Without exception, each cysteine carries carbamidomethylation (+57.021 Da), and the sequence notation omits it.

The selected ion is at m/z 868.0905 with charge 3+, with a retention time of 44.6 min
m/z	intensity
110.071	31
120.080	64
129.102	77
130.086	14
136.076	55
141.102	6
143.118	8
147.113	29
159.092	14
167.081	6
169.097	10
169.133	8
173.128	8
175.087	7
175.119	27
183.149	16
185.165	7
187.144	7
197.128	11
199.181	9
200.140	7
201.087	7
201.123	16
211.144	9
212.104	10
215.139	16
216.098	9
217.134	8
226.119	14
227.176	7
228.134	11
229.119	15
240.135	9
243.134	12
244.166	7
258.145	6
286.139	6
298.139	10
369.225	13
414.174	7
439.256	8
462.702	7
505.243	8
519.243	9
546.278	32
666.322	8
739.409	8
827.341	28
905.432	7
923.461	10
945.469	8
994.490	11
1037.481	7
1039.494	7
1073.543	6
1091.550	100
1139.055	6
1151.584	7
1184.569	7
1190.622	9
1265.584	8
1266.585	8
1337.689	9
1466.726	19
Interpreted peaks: 175.119 [y1 +R]; 666.322 [y5]; 923.461 [y7 +EK]; 994.490 [y8 +A]; 1091.550 [y9 +P]; 546.278 [y9++]; 1190.622 [y10 +V]; 1337.689 [y11 +F]; 1466.726 [y12 +E]; 827.341 [b7]; 1037.481 [b9 +PL]; 1265.584 [b11 +VE]; 1073.543 [y9-H2O]; 217.134 [a2]; 141.102 [int. PA-CO]; 169.097 [int. PA]; 169.133 [int. VP-CO]; 183.149 [int. PL-CO]; 197.128 [int. VP]; 201.087 [int. AE]; 201.123 [int. VE-CO]; 211.144 [int. PL]; 212.104 [int. PN]; 216.098 [int. NT]; 229.119 [int. VE]; 240.135 [int. EK-H2O]; 258.145 [int. EK]; 298.139 [int. PAE]; 439.256 [int. PLVE]; 120.080 [F immonium]; 136.076 [Y immonium]; 1266.585 [b11 13C]
Candidates:
#1 FPNTYGM[+15.9949]PLVEFVPAEKQESFR | very likely
Modifications: oxidation on M7
Chemical formula: C120H176N28O35S
Monoisotopic mass: 2601.2574 Da
Explained intensity: 59%
Bond coverage: 10 of 21
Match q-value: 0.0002
Source protein: Pyrophosphate--fructose 6-phosphate 1-phosphotransferase (pfp, A0A2M8TLD3)
Protein's organism: Prevotella intermedia
Measured neutral mass: 2601.250 Da
Cleavage: one end was not made by the enzyme
Residues the ladder does not order: F1-M7, P8-L9, E16-K17, Q18-F21

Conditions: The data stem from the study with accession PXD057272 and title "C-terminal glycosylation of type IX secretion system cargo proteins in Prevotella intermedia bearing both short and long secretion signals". The sample originates from Prevotella intermedia ATCC 25611 = DSM 20706. Recorded for this sample: strain: ATCC 25611; medium: brain-heart infusion and tryptic soy broth with hemin, vitamin K and cysteine; time: 24 h growth. Cleaved with trypsin. Mass spectrometer used: Orbitrap Fusion Lumos.